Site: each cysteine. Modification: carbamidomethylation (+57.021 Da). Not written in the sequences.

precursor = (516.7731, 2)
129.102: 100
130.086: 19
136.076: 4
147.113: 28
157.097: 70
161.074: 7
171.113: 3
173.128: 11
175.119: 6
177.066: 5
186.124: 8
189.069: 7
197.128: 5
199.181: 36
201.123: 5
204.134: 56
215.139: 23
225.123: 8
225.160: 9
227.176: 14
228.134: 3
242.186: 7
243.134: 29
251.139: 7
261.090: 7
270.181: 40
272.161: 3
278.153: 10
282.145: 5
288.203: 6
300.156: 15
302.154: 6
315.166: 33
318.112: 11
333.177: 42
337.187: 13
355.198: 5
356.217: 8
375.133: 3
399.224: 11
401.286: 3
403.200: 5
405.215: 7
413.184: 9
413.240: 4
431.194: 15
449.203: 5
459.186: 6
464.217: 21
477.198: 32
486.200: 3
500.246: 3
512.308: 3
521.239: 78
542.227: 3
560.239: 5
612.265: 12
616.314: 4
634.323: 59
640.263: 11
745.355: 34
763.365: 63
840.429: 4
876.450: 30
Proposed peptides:
#1 (carb)-LIELGMEGK: firm
Modifications: carbamylation on the N-terminus
Mass error: -0.5 ppm
Bonds covered: 8 of 8
Observed mass: 1031.532 Da
Residues the ladder does not order: none
Labelled peaks: 129.10 is a1 | 130.09 is y1-NH3 | 147.11 is y1 | 157.10 is b1 | 161.07 is GM-CO internal | 171.11 is LG internal | 186.12 is y2-H2O | 189.07 is GM internal | 204.13 is y2 | 215.14 is IE-CO internal | 225.12 is IE-H2O internal | 242.19 is a2 | 243.13 is IE internal | 261.09 is ME internal | 270.18 is b2 | 282.15 is ELG-H2O internal | 300.16 is ELG internal | 302.15 is LGM internal | 315.17 is y3-H2O | 318.11 is GME internal | 333.18 is y3 | 356.22 is IEL internal | 375.13 is GMEG internal | 399.22 is b3 | 413.24 is IELG internal | 431.19 is ELGM internal | 464.22 is y4 | 512.31 is b4 | 521.24 is y5 | 616.31 is y6-H2O | 634.32 is y6 | 745.36 is y7-H2O | 763.37 is y7 | 876.45 is y8

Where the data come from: In terms of species, the sample is from Homo sapiens. Recorded for this sample: clinical group: histologically normal; time: adult; material: CD4+ T cells; extract: basic reversed-phase peptide fractionation; method: basic reversed-phase fractionation, LTQ Orbitrap Elite; fraction: 10. Cleaved with trypsin. Fragmentation | HCD.